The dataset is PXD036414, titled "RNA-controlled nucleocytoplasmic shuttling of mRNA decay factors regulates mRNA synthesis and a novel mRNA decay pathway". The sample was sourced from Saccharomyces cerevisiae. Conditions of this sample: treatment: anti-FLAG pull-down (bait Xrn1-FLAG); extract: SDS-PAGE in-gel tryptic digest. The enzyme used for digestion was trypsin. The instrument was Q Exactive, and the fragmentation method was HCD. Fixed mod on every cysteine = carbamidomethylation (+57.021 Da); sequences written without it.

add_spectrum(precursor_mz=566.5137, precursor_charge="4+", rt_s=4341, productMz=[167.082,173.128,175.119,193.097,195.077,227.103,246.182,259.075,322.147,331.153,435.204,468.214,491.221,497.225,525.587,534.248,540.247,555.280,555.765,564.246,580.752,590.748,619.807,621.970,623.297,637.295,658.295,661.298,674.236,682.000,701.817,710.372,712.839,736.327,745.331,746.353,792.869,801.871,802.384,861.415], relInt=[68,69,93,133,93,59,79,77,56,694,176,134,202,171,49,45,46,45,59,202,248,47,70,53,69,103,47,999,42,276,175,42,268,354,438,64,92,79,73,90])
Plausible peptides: {"YKDESDREHLESLPEMER": "90%"}
PTMs: none
Theoretical neutral mass: 2262.0223 Da
Intensity explained: 67%
Bond coverage: 8 of 17
Protein: RNA polymerase-associated protein RTF1 (RTF1, P53064)
Species: Saccharomyces cerevisiae
Neutral mass: 2262.026 Da
Order taken from the database: Y1-H9, M16-E17
Peak identities: y1 (175.119) | PE internal (227.103) | y5-H2O++ (322.147) | y5++ (331.153) | y3 (435.204) | b11+++ (468.214) | b12+++ (497.225) | y4 (564.246) | b9++ (580.752) | b10++ (637.295) | y5 (661.298) | b11++ (701.817) | b12-H2O++ (736.327) | b12++ (745.331) | b13-H2O++ (792.869) | b13++ (801.871) | y7 (861.415)